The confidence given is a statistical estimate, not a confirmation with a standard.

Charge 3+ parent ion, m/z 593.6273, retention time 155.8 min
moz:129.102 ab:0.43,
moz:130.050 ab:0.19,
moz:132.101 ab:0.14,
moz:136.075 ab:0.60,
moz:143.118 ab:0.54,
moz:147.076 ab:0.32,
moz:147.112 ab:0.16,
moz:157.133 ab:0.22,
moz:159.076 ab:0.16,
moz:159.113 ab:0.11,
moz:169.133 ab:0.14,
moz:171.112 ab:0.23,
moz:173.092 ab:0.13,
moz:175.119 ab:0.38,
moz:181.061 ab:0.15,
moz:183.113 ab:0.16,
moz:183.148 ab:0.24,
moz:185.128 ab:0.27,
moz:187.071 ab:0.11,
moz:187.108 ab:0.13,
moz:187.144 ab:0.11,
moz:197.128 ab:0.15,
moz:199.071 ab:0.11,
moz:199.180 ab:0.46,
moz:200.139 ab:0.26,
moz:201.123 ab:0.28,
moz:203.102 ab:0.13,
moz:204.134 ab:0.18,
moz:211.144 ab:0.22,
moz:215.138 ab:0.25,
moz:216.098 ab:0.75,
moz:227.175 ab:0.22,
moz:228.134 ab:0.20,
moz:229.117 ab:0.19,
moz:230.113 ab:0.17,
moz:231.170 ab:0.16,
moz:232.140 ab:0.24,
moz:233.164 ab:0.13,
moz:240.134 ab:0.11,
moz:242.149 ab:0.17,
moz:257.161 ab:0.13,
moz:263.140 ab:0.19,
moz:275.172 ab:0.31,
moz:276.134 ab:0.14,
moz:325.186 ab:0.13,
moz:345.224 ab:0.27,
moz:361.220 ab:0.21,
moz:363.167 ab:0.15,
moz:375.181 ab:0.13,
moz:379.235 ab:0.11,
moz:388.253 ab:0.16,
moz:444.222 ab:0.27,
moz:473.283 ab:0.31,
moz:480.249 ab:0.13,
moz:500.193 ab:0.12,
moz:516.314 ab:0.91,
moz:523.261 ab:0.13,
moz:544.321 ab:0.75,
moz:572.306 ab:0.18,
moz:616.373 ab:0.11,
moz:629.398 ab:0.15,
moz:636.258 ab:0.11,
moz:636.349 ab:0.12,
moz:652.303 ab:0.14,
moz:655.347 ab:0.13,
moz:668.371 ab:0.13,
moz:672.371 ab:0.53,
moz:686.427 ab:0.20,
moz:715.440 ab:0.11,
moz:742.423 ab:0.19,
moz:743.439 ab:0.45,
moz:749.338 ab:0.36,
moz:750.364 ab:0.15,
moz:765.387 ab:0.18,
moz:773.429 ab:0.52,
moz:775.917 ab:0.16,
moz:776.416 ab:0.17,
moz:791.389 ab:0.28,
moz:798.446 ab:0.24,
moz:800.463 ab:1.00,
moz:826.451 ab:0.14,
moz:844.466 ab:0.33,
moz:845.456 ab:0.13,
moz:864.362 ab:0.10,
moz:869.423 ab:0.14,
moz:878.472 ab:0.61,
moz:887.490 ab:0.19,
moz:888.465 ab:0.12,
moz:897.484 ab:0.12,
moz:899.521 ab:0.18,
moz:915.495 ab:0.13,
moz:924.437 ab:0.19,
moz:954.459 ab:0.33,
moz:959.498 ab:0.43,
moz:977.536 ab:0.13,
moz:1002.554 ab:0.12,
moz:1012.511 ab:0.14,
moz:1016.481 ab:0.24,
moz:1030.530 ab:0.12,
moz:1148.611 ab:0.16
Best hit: SQFASDLDAATQAQLGR
Estimated probability: 99%
Runners-up: none found
Calculated monoisotopic mass: 1777.8595 Da
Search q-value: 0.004
Neutral mass: 1777.860 Da
Specificity: one end was not made by the enzyme
Residues whose order the peaks leave open: S1-Q2, A4-D6
Interpreted peaks: 175.12: y1, 199.07: b2-NH3, 216.10: b2, 232.14: y2, 345.22: y3, 363.17: b3, 473.28: y4, 544.32: y5, 572.31: y11++, 636.26: b6, 655.35: y6-NH3, 672.37: y6, 749.34: b7, 773.43: y7, 826.45: y8-H2O, 844.47: y8, 864.36: b8, 897.48: y9-H2O, 915.50: y9, 1012.51: y10-H2O, 1030.53: y10

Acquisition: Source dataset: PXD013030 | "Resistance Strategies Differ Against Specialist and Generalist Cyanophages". The sample: organism: Synechococcus; treatment: cyanophage infection. The sample was digested using trypsin. The mass spectrometer used was Q Exactive, with HCD as the fragmentation method.